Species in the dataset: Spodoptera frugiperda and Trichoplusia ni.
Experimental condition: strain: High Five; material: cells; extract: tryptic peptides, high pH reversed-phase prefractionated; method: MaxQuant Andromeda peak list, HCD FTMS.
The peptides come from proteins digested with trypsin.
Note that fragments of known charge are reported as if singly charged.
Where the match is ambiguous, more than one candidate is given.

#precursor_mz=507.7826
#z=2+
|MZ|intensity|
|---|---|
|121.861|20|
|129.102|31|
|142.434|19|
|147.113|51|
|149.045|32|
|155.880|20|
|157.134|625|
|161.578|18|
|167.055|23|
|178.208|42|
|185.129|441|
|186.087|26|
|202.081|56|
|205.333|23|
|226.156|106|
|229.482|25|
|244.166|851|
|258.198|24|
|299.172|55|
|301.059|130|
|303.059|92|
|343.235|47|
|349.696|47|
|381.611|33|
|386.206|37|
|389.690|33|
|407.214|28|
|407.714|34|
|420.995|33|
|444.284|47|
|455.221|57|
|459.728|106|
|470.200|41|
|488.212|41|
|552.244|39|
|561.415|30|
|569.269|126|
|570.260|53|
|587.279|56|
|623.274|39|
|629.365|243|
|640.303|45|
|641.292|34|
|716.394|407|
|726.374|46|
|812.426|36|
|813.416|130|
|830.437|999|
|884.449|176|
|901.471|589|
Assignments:
mz,ion
147.113,y1+
244.166,y2+
343.235,y3+
444.284,y4+
629.365,y6+
716.394,y7+
830.437,y8+
901.471,y9+
185.129,b2+
299.172,b3+
386.206,b4+
129.102,y1-H2O+
226.156,y2-H2O+
349.696,y7-H2O++
812.426,y8-H2O+
813.416,y8-NH3+
884.449,y9-NH3+
157.134,a2+
186.087,internal-AN
202.081,internal-NS
Possible peptides:
* LANSGQTVPK 0.99
Calculated monoisotopic mass: 1013.5506 Da; Mass error: +0.1 ppm; Cleavages seen: 8 of 9; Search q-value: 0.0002; Organism: Trichoplusia ni; Order not shown by the fragments: G5-Q6